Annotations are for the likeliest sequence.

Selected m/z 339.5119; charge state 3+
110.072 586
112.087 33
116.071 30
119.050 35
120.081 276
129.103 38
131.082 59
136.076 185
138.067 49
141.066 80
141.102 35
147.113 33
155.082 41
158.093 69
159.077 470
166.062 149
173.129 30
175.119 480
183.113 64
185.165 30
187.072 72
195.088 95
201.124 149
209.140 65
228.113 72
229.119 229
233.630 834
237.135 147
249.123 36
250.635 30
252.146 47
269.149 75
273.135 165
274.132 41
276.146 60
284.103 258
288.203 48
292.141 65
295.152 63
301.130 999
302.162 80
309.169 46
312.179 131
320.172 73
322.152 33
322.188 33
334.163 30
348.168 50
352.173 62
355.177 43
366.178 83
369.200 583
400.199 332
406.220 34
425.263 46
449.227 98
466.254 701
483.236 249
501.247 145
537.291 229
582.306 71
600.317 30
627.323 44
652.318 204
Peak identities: 110.072 -> imm(H), 112.087 -> imm(R-NH3), 120.081 -> imm(F), 158.093 -> y1-NH3, 175.119 -> y1, 288.203 -> y2, 425.263 -> y3, 627.323 -> y5
Plausible peptides:
* LFESDHIR, probability 95%
Modified residues: none
Theoretical neutral mass: 1015.5087 Da
Cleavages seen: 4 of 7
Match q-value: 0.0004
Precursor neutral mass: 1015.514 Da

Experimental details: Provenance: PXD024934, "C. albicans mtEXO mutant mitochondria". The biological material was derived from Candida albicans. Conditions of this sample: material: isolated mitochondria; extract: FASP trypsin digest. Protein digestion was performed with trypsin. Acquisition: HCD on LTQ Orbitrap Elite.